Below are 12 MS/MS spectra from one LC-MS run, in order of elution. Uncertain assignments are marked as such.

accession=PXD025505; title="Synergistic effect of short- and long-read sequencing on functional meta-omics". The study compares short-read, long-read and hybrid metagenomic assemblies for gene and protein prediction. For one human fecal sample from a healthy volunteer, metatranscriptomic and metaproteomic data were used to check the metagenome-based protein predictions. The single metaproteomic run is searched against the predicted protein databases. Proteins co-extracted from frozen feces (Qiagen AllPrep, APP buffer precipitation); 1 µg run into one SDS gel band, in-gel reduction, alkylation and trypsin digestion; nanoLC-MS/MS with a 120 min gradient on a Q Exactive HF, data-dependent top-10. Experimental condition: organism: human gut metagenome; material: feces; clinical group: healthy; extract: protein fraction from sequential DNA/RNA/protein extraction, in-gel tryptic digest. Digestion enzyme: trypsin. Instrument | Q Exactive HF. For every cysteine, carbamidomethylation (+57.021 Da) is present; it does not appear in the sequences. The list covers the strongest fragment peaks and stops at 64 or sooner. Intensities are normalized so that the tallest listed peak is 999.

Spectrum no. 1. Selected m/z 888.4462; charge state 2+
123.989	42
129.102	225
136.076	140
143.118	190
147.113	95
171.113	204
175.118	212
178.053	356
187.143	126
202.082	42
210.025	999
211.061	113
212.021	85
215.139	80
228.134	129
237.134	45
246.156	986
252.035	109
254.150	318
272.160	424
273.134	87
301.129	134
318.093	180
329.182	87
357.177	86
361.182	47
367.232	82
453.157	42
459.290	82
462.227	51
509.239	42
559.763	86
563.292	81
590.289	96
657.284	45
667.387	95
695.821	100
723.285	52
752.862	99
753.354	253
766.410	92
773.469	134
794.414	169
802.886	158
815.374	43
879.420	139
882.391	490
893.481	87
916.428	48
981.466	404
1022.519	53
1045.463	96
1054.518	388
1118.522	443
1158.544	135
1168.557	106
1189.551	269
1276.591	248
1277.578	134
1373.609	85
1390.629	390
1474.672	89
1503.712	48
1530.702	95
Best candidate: GITINSAHVEYQTDAR isolated at M+1
Confidence: 99%
Other contenders: none
Molecular formula: C75H119N23O27
Bond coverage: 14 of 15
Peak identities: 136.076 -> imm. Y, 143.118 -> a2, 171.113 -> b2, 175.118 -> y1, 187.143 -> internal IT-CO, 202.082 -> internal NS, 215.139 -> internal IT, 228.134 -> internal IN, 237.134 -> internal HV, 246.156 -> y2, 254.150 -> b3-H2O, 272.160 -> b3, 329.182 -> internal TIN, 361.182 -> y3, 367.232 -> b4-H2O, 462.227 -> y4, 559.763 -> y9^2, 590.289 -> y5, 695.821 -> y12^2, 753.354 -> y6, 794.414 -> b8, 802.886 -> y14^2, 879.420 -> prec-NH3^2, 882.391 -> y7, 893.481 -> b9, 981.466 -> y8, 1022.519 -> b10, 1118.522 -> y9, 1168.557 -> b11-NH3, 1189.551 -> y10, 1276.591 -> y11, 1373.609 -> y12-NH3, 1390.629 -> y12, 1503.712 -> y13

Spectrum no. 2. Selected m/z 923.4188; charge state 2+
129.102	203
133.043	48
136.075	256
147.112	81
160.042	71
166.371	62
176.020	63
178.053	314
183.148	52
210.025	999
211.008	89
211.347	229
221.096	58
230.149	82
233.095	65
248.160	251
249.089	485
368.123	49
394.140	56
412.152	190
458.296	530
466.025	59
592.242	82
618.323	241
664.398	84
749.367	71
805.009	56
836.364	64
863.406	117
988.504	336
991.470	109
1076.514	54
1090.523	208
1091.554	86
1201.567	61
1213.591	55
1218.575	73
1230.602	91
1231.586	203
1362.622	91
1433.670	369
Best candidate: M[Oxidation]TYSQQVQNMCPITK isolated at M+1
Confidence: 99%
Other contenders: none
Molecular formula: C76H125N21O26S3
Bond coverage: 11 of 14
Peak identities: 129.102 -> y1-H2O, 133.043 -> imm. C(cam), 136.075 -> imm. Y, 147.112 -> y1, 221.096 -> a2, 230.149 -> y2-H2O, 248.160 -> y2, 249.089 -> b2, 394.140 -> b3-H2O, 412.152 -> b3, 458.296 -> y4, 618.323 -> y5, 749.367 -> y6, 836.364 -> b7-H2O, 863.406 -> y7, 991.470 -> y8, 1090.523 -> y9, 1201.567 -> y10-NH3, 1218.575 -> y10, 1433.670 -> y12

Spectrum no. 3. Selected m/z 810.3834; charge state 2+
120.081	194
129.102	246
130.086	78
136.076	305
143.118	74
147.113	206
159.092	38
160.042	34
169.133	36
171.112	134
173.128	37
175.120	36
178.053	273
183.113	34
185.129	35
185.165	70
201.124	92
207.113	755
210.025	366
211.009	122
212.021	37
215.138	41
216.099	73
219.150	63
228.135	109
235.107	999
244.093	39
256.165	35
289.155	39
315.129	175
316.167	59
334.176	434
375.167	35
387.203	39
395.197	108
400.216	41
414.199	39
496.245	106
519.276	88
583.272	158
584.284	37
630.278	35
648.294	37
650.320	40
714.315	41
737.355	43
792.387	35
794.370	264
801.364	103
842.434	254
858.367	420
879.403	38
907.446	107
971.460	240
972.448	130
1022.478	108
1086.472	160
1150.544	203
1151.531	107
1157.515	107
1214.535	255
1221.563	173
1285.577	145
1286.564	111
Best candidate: SFVAGADIGSMSTM[Oxidation]TK isolated at M+1
Confidence: 99%
Other contenders: none
Molecular formula: C67H111N17O25S2
Bond coverage: 12 of 15
Peak identities: 120.081 -> imm. F, 129.102 -> y1-H2O, 130.086 -> y1-NH3, 143.118 -> internal VA-CO, 147.113 -> y1, 171.112 -> internal VA, 207.113 -> a2, 228.135 -> internal VAG, 235.107 -> b2, 244.093 -> internal GAD, 315.129 -> internal AGAD, 316.167 -> b3-H2O, 334.176 -> b3, 387.203 -> b4-H2O, 395.197 -> y3, 496.245 -> y4, 519.276 -> y5-CH4SO, 583.272 -> y5, 630.278 -> b7-H2O, 648.294 -> b7, 650.320 -> y6-CH4SO, 714.315 -> y6, 794.370 -> y8-CH4SO, 801.364 -> prec-NH3^2, 858.367 -> y8, 971.460 -> y9, 1022.478 -> y10-CH4SO, 1086.472 -> y10, 1150.544 -> y12-CH4SO, 1157.515 -> y11, 1214.535 -> y12, 1285.577 -> y13

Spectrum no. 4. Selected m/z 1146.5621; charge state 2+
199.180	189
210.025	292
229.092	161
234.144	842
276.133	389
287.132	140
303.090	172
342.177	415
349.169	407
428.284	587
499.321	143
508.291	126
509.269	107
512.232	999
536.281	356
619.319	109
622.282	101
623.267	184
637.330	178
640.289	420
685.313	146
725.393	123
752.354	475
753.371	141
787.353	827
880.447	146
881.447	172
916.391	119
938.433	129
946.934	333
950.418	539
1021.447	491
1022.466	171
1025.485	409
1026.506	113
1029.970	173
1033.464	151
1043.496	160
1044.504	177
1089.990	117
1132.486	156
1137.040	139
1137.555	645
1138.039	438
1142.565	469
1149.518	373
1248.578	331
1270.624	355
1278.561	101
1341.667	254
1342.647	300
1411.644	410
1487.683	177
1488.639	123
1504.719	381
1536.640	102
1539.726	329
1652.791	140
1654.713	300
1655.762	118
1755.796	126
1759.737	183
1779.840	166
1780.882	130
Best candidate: IIGDHTDKYVQAYFQYDSK isolated at M+1
Confidence: 99%
Other contenders: none
Molecular formula: C105H151N25O33
Bond coverage: 14 of 18
Peak identities: 199.180 -> a2, 234.144 -> y2, 276.133 -> internal FQ, 349.169 -> y3, 512.232 -> y4, 536.281 -> b5, 619.319 -> b6-H2O, 622.282 -> y5-H2O, 623.267 -> y5-NH3, 637.330 -> b6, 640.289 -> y5, 752.354 -> b7, 787.353 -> y6, 880.447 -> b8, 881.447 -> b15-H2O^2, 938.433 -> y15-NH3^2, 946.934 -> y15^2, 950.418 -> y7, 1021.447 -> y8, 1025.485 -> b9-H2O, 1026.506 -> b9-NH3, 1043.496 -> b9, 1044.504 -> b9 M+1, 1132.486 -> y9-NH3, 1137.040 -> prec-H2O^2, 1137.555 -> prec-NH3^2, 1142.565 -> b10, 1149.518 -> y9, 1248.578 -> y10, 1270.624 -> b11, 1341.667 -> b12, 1411.644 -> y11, 1487.683 -> b13-NH3, 1504.719 -> b13, 1539.726 -> y12, 1755.796 -> y14, 1779.840 -> b15

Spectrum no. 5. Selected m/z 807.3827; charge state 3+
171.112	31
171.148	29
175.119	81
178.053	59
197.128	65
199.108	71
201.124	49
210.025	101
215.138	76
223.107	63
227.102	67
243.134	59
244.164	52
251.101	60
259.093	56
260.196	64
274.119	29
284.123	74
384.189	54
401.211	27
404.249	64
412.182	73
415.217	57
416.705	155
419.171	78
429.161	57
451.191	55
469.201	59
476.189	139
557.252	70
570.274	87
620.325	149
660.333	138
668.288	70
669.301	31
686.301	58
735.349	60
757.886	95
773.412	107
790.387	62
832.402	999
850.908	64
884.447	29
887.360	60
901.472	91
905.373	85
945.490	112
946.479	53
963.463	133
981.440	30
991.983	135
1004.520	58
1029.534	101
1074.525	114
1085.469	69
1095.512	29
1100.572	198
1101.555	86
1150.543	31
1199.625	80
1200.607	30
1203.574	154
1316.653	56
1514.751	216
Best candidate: YSWGPEGGAPTIEEIPDSEKEK isolated at M+1
Confidence: 99%
Other contenders: none
Molecular formula: C107H159N25O39
Bond coverage: 12 of 21
Peak identities: 171.112 -> internal PT-CO, 197.128 -> internal TI-H2O, 199.108 -> internal PT, 215.138 -> internal TI, 223.107 -> a2, 227.102 -> internal PE, 243.134 -> internal IE, 251.101 -> b2, 259.093 -> internal EE, 274.119 -> internal SW, 284.123 -> internal GPE, 404.249 -> y3, 412.182 -> internal PEGGA, 416.705 -> y7^2, 419.171 -> b3-H2O, 429.161 -> internal PDSE, 476.189 -> b4-H2O, 557.252 -> internal PDSEK, 570.274 -> internal PTIEE, 620.325 -> y5, 686.301 -> internal PDSEKE, 735.349 -> y6, 757.886 -> y13^2, 832.402 -> y7, 887.360 -> b9-H2O, 905.373 -> b9, 945.490 -> y8, 963.463 -> y18^2, 991.983 -> y19^2, 1074.525 -> y9, 1085.469 -> b11-H2O, 1203.574 -> y10, 1316.653 -> y11, 1514.751 -> y13

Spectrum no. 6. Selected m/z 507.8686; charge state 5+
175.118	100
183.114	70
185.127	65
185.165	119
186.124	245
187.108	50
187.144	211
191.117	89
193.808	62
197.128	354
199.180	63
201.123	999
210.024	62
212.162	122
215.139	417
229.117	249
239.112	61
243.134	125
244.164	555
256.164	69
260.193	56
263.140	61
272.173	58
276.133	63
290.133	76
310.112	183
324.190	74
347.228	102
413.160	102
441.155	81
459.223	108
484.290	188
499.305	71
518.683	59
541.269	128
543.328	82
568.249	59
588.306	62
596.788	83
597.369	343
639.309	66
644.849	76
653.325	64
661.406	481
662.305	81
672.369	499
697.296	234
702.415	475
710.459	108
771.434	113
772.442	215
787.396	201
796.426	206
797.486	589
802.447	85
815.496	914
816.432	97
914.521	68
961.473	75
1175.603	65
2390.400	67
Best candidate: MGDHPQAKPVFDLDSVSLLHTVK isolated at M+1
Confidence: 90%
Other contenders: none
Molecular formula: C113H180N30O34S
Bond coverage: 7 of 22
Peak identities: 347.228 -> y3, 413.160 -> a4, 441.155 -> b4, 484.290 -> y4, 597.369 -> y5, 662.305 -> b12^2, 710.459 -> y6, 797.486 -> y7

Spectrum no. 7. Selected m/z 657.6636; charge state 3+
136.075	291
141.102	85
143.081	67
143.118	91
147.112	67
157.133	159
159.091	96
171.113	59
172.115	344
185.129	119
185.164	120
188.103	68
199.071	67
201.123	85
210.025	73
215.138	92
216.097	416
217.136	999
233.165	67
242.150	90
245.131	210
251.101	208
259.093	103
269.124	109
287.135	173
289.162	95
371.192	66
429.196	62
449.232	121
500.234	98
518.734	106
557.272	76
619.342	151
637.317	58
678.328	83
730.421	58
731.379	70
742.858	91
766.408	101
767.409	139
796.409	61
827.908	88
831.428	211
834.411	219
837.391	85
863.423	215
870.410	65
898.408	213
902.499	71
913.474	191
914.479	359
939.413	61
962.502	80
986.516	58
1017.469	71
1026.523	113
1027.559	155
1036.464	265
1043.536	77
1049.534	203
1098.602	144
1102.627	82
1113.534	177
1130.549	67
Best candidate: MIAGLEEISKGEM[Oxidation]YIGGR isolated at M+1
Confidence: 90%
Other contenders: none
Molecular formula: C84H140N22O28S2
Bond coverage: 7 of 17
Peak identities: 136.075 -> imm. Y, 217.136 -> a2, 242.150 -> internal IAG, 245.131 -> b2, 289.162 -> y3, 371.192 -> internal AGLE, 429.196 -> internal GLEE, 557.272 -> y10^2, 678.328 -> y12^2, 742.858 -> y13^2, 827.908 -> y15^2, 831.428 -> y16-CH4SO^2, 834.411 -> y8-CH4SO, 863.423 -> y16^2, 898.408 -> y8, 962.502 -> y9-CH4SO, 1049.534 -> y10-CH4SO, 1113.534 -> y10

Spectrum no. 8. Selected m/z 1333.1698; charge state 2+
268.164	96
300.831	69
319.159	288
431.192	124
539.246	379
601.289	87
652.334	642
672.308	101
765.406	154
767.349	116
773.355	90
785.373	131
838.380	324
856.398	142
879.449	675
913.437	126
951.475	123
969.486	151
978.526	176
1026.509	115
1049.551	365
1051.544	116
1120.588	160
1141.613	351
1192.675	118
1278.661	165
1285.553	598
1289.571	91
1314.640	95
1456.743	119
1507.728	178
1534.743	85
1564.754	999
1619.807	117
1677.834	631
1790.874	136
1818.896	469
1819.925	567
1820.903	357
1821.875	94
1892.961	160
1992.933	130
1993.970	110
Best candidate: ALAETDATTIIGGGDSAAAVNILGYGDK isolated at M+1
Confidence: 99%
Other contenders: none
Molecular formula: C114H186N30O43
Bond coverage: 15 of 27
Peak identities: 319.159 -> y3, 539.246 -> y5, 601.289 -> b6, 652.334 -> y6, 672.308 -> b7, 765.406 -> y7, 773.355 -> b8, 856.398 -> b9-H2O, 879.449 -> y8, 969.486 -> b10-H2O, 978.526 -> y9, 1049.551 -> y10, 1120.588 -> y11, 1278.661 -> y13, 1507.728 -> y16, 1564.754 -> y17, 1677.834 -> y18

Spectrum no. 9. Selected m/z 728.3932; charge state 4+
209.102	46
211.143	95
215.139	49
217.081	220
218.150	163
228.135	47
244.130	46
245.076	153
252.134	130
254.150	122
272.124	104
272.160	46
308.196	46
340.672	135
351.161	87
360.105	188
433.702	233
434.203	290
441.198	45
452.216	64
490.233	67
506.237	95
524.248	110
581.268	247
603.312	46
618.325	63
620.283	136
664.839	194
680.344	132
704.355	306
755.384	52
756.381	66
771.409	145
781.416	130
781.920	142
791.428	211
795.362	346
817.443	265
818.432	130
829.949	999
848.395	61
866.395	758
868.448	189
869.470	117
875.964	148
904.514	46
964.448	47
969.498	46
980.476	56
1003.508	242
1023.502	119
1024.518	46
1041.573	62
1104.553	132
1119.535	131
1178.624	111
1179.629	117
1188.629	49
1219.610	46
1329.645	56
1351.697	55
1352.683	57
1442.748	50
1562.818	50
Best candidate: HAESVGVDAIASIPPIYFHLPEYAIAK isolated at M+2
Confidence: 99%
Other contenders: none
Molecular formula: C137H206N32O38
Bond coverage: 14 of 26
Peak identities: 209.102 -> b2, 211.143 -> internal IP, 217.081 -> internal ES, 218.150 -> y2, 244.130 -> internal SVG, 254.150 -> internal IAS-H2O, 272.124 -> internal GVD, 272.160 -> internal IAS, 308.196 -> internal IPP, 340.672 -> b7^2, 433.702 -> b9^2, 434.203 -> b9^2 M+1, 506.237 -> b5-H2O, 524.248 -> b5, 581.268 -> b6, 618.325 -> internal PPIYF, 680.344 -> b7, 755.384 -> internal PPIYFH, 756.381 -> internal PPIYFH M+1, 781.416 -> y13^2, 781.920 -> y13^2 M+1, 791.428 -> y7, 795.362 -> b8, 829.949 -> y14^2, 848.395 -> b9-H2O, 866.395 -> b9, 904.514 -> y8, 1041.573 -> y9, 1119.535 -> b12-H2O, 1188.629 -> y10, 1351.697 -> y11

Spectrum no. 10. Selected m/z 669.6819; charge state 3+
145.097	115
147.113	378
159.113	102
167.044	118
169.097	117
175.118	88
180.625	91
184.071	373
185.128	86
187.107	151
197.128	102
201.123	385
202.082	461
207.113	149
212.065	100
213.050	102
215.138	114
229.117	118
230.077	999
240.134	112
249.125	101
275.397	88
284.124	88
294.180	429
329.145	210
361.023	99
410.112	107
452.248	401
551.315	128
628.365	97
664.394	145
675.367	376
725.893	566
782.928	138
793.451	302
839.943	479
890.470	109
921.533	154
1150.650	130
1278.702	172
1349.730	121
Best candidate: no confident match

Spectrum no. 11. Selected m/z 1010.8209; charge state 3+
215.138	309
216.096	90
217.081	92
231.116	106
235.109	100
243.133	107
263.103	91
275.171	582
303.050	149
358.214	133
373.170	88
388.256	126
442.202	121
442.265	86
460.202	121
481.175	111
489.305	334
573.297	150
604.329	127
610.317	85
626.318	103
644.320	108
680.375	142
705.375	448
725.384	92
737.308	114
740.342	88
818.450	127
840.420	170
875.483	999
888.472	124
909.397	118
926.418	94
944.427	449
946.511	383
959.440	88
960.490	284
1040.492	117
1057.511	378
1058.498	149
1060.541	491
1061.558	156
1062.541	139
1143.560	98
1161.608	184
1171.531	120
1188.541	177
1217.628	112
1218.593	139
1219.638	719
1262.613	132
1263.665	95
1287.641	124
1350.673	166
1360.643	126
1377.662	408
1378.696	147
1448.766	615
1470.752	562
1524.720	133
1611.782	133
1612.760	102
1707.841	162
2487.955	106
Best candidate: TVGSDIANGEIMVMSFDTTNAGLTDTLAGK isolated at M+1
Confidence: 98%
Other contenders: none
Molecular formula: C127H209N33O48S2
Bond coverage: 18 of 29
Peak identities: 215.138 -> internal LT, 216.096 -> internal TN, 217.081 -> internal DT, 231.116 -> internal MV, 243.133 -> internal EI, 263.103 -> internal FD, 275.171 -> y3, 373.170 -> internal GSDI, 388.256 -> y4, 460.202 -> b5, 481.175 -> internal MSFD, 489.305 -> y5, 573.297 -> b6, 604.329 -> y6, 626.318 -> b7-H2O, 644.320 -> b7, 705.375 -> y7, 818.450 -> y8, 875.483 -> y9, 926.418 -> b10-H2O, 944.427 -> b10, 946.511 -> y10, 1040.492 -> b11-NH3, 1057.511 -> b11, 1161.608 -> y12, 1171.531 -> b12-NH3, 1188.541 -> b12, 1287.641 -> b13, 1360.643 -> y14-NH3, 1377.662 -> y14, 1611.782 -> y16

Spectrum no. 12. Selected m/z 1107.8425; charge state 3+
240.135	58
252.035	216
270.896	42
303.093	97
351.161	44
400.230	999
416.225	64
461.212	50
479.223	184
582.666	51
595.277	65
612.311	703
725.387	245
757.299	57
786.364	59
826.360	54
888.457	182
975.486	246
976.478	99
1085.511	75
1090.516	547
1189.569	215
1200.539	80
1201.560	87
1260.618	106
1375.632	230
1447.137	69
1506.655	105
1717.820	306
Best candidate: ALEDPNGEWGDKIM[Oxidation]ELMDAVDSYIPDPQR isolated at M+1
Confidence: 45%
Other contenders: ALEDPNGEWGDKIMELM[Oxidation]DAVDSYIPDPQR isolated at M+1 40%; ALEDPN[Deamidated]GEWGDKIM[Oxidation]ELMDAVDSYIPDPQR 5%
Peak identities, assuming the first: 400.230 -> y3, 595.277 -> y5-NH3, 612.311 -> y5, 725.387 -> y6, 826.360 -> b8, 888.457 -> y7, 975.486 -> y8, 1090.516 -> y9, 1189.569 -> y10, 1260.618 -> y11, 1375.632 -> y12